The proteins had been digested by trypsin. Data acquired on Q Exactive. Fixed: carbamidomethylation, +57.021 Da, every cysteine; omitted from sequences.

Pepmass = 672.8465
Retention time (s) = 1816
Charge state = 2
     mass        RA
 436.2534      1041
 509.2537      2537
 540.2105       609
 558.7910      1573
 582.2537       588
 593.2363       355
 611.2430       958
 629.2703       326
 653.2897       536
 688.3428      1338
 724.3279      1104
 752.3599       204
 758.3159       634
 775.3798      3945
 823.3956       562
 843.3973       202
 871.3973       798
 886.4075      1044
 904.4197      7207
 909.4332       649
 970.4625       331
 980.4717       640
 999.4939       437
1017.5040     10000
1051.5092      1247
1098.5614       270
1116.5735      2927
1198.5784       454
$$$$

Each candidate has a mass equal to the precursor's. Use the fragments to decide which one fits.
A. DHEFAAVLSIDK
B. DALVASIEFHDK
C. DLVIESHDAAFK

(C)
For the b and y ions, the match counts are 2 for A, 1 for B and 12 for C.

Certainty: 0.99
Explained peaks: 436.2534: y(4) | 688.3428: y(6) | 775.3798: y(7) | 904.4197: y(8) | 1017.5040: y(9) | 509.2537: y(9) 2+ | 1116.5735: y(10) | 558.7910: y(10) 2+ | 909.4332: b(8) | 980.4717: b(9) | 1051.5092: b(10) | 1198.5784: b(11) | 886.4075: y(8)-H2O | 999.4939: y(9)-H2O | 1098.5614: y(10)-H2O